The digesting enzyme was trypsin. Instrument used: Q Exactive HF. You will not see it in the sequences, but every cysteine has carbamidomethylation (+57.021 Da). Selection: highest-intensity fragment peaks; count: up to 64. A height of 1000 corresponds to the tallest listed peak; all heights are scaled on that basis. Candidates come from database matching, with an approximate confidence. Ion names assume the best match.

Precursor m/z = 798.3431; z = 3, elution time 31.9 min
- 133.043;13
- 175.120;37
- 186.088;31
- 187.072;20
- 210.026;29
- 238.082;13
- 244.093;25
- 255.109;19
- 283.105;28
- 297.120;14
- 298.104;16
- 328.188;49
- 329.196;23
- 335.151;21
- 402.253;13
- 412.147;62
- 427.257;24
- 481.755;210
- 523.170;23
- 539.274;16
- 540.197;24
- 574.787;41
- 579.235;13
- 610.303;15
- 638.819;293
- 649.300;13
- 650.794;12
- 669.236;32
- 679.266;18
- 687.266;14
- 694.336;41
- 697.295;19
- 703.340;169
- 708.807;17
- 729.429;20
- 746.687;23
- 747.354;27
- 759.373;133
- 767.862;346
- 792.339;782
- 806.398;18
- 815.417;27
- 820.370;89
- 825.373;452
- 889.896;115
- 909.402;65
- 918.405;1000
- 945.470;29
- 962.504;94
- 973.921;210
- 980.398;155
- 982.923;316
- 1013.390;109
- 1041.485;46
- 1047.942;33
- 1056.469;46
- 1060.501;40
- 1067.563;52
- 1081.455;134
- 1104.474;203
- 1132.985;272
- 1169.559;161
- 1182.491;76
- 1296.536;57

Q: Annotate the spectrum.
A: 918.405 y18++; 792.339 parent-H2O+++; 825.373 y16++; 767.862 y15++; 982.923 y19++; 638.819 y13++; 1132.985 y23++; 481.755 y9++; 973.921 y19-H2O++; 1104.474 y22++; 703.340 y14++; 759.373 y7-NH3; 889.896 y17++; 962.504 y9; 909.402 y18-H2O++; 412.147 b5-NH3; 694.336 y14-H2O++; 574.787 y11++; 1060.501 y10-NH3; 175.120 y1; 186.088 b2; 945.470 y9-NH3; 283.105 b4-NH3; 244.093 int. GGE; 187.072 int. GE; 539.274 y10++; 610.303 y12++; 402.253 y3

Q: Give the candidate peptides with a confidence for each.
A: QGGGEEGEDEEGAADSVSASEARR, probability 99%